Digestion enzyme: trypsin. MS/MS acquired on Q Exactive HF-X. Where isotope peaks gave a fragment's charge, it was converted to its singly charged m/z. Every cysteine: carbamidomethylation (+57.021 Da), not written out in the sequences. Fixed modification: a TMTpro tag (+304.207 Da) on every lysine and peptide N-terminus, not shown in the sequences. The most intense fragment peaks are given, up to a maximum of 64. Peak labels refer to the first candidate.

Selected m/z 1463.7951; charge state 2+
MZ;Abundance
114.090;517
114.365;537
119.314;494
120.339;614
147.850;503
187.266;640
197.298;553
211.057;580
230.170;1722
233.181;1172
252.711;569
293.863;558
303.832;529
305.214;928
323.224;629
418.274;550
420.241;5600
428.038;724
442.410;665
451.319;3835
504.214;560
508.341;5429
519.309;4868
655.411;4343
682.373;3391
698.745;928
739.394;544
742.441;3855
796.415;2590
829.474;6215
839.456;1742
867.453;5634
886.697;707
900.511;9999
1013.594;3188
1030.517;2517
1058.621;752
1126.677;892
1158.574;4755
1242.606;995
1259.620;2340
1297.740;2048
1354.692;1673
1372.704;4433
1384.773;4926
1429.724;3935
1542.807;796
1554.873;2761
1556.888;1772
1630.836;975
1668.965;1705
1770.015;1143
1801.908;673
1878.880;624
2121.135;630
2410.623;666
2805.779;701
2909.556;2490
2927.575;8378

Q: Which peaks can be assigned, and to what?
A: 451.32 (y1), 508.34 (y2), 655.41 (y3), 742.44 (y4), 829.47 (y5), 900.51 (y6), 1013.59 (y7), 1126.68 (y8), 1297.74 (y10), 1384.77 (y11), 1554.87 (y13), 420.24 (b1), 519.31 (b2), 682.37 (b3), 739.39 (b4), 796.42 (b5), 867.45 (b6), 1030.52 (b7), 1158.57 (b8), 1259.62 (b9), 1372.70 (b10), 1429.72 (b11), 1542.81 (b12), 1354.69 (b10-H2O), 839.46 (a6), 305.21 (tag ion)

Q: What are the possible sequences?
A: DVYGGAYQTLGLSGNLIASSFGK (prob. 99%)

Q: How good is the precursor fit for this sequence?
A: Calc. m/z 1463.7939, error +0.8 ppm.